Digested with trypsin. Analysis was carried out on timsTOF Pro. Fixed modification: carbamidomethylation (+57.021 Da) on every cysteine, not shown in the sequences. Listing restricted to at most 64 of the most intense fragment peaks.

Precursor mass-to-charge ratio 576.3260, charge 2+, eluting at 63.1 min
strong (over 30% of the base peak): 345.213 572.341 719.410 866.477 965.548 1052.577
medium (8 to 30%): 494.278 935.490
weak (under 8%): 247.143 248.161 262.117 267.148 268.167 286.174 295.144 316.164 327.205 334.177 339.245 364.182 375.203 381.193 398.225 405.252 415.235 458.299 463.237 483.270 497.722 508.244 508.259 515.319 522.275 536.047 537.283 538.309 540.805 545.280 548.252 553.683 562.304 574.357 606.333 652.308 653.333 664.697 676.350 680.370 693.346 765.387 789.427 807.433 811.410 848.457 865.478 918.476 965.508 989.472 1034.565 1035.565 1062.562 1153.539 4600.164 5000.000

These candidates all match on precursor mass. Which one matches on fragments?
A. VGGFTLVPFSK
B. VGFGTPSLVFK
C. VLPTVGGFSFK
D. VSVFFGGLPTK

Option: D; peptide: VSVFFGGLPTK.

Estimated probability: 99%
Fragment assignments: VF internal 247.143, y2 248.161, FGG internal 262.117, FF-CO internal 267.148, b3-H2O 268.167, b3 286.174, FF internal 295.144, SVF-H2O internal 316.164, y3-H2O 327.205, SVF internal 334.177, y3 345.213, FGGL internal 375.203, b4-H2O 415.235, y4 458.299, y5 515.319, b5-H2O 562.304, y6 572.341, b7-H2O 676.350, y7 719.410, b8-H2O 789.427, b8 807.433, y8 866.477, y9 965.548, y10-H2O 1034.565, y10 1052.577